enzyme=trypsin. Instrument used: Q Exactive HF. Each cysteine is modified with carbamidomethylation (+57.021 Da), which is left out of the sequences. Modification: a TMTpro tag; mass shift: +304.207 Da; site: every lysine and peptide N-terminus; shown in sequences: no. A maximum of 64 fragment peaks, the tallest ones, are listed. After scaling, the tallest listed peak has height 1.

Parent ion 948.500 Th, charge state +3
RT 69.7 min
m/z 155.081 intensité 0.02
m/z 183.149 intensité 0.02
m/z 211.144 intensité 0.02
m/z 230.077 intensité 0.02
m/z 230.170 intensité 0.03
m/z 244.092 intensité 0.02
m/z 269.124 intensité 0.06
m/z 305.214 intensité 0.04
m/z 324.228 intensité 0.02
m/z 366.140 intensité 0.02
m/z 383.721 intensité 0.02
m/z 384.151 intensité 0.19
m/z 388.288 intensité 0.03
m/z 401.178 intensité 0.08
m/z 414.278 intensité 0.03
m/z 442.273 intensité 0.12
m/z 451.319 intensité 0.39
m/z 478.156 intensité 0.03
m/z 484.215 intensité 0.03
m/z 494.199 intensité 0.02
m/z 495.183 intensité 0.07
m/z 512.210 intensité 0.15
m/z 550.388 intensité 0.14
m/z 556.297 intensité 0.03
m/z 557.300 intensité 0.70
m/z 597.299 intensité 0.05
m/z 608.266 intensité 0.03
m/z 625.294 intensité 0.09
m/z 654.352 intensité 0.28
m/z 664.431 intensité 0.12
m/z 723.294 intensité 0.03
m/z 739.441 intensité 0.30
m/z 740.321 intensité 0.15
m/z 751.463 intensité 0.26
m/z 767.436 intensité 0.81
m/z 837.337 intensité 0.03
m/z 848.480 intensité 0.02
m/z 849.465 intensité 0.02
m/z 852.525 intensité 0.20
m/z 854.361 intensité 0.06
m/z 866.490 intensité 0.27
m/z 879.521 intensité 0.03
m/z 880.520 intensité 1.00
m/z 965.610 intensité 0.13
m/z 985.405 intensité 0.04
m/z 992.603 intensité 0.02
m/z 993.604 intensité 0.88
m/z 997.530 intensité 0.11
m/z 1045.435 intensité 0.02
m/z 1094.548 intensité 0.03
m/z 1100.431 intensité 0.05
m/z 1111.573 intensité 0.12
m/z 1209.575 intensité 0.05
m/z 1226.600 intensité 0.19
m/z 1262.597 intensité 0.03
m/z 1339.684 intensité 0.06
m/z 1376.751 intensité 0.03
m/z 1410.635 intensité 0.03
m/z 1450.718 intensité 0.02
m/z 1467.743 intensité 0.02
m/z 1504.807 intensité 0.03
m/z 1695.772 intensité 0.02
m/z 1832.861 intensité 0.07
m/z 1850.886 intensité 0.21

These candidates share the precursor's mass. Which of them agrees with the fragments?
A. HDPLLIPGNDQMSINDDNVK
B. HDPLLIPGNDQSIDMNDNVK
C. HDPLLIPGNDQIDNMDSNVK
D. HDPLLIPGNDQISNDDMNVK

C, which is HDPLLIPGNDQIDNMDSNVK. Looking at matched b and y ions, we get 14 for A, 14 for B, 19 for C and 15 for D.

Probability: 0.99
Peak labels: 880.520 is b5, 993.604 is b6, 767.436 is b4, 557.300 is b2, 451.319 is y1, 739.441 is a4, 654.352 is b3, 866.490 is y5, 751.463 is y4, 1850.886 is y14, 852.525 is a5, 1226.600 is y8, 384.151 is PGND internal, 512.210 is PGNDQ internal, 550.388 is y2, 965.610 is a6, 442.273 is b1, 1111.573 is y7, 664.431 is y3, 997.530 is y6, 625.294 is PGNDQI internal, 1832.861 is y14-H2O, 269.124 is PGN internal, 1339.684 is y9, 1209.575 is y8-NH3, 305.214 is tag ion, 1504.807 is b11, 1376.751 is b10, 1094.548 is y7-NH3, 414.278 is a1, 324.228 is PLL internal, 849.465 is y5-NH3, 183.149 is PL-CO internal, 1450.718 is y10-NH3, 211.144 is PL internal, 230.077 is ND internal, 155.081 is PG internal, 848.480 is y5-H2O, 1467.743 is y10, 244.092 is DQ internal